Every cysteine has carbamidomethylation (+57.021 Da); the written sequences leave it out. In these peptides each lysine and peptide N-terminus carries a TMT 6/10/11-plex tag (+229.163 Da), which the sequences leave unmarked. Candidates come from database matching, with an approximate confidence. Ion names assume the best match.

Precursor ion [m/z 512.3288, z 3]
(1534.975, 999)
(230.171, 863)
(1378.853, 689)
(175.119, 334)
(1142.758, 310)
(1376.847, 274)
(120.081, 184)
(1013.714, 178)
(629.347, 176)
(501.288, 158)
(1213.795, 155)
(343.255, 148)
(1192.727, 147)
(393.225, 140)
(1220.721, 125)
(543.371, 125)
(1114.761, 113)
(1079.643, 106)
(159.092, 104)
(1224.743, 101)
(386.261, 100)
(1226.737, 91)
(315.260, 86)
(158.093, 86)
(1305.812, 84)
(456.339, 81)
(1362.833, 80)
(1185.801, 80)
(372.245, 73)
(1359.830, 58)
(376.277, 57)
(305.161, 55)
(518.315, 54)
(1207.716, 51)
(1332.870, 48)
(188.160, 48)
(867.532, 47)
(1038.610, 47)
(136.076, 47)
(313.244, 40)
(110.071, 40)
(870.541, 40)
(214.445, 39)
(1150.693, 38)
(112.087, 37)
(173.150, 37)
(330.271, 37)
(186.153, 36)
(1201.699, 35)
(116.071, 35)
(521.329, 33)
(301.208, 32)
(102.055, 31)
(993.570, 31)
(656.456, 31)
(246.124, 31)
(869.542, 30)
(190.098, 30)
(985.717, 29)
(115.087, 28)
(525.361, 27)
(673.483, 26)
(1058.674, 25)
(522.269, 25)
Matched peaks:
175.119: y(1) +R
393.225: y(3) +AF
522.269: y(4) +E
1079.643: y(7) +SIK
1192.727: y(8) +L
343.255: b(1) +L
456.339: b(2) +L
543.371: b(3) +S
656.456: b(4) +I
1013.714: b(5) +K
1142.758: b(6) +E
1213.795: b(7) +A
158.093: y(1)-NH3
305.161: y(2)-NH3
525.361: b(3)-H2O
315.260: a(1)
985.717: a(5)
1114.761: a(6)
1185.801: a(7)
1534.975: parent
102.055: imm(E)
112.087: imm(R-NH3)
120.081: imm(F)
230.171: whole tag
Plausible peptides:
#1 LLSIKEAFR | near certain
Modifications: only the fixed ones
Formula: C66[13C]8H125N15[15N]2O17
Monoisotopic mass: 1533.9648 Da
Share of listed intensity explained: 58%
Cleavages seen: 8 of 8
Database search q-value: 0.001
Source protein: Condensin complex subunit 3 (NCAPG, Q9BPX3)
Position in protein: 7-15
Species: Homo sapiens

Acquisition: Sample origin: Homo sapiens. For digestion, trypsin was used. Analysis was carried out on Q Exactive HF-X. Note that fragments of known charge are reported as if singly charged.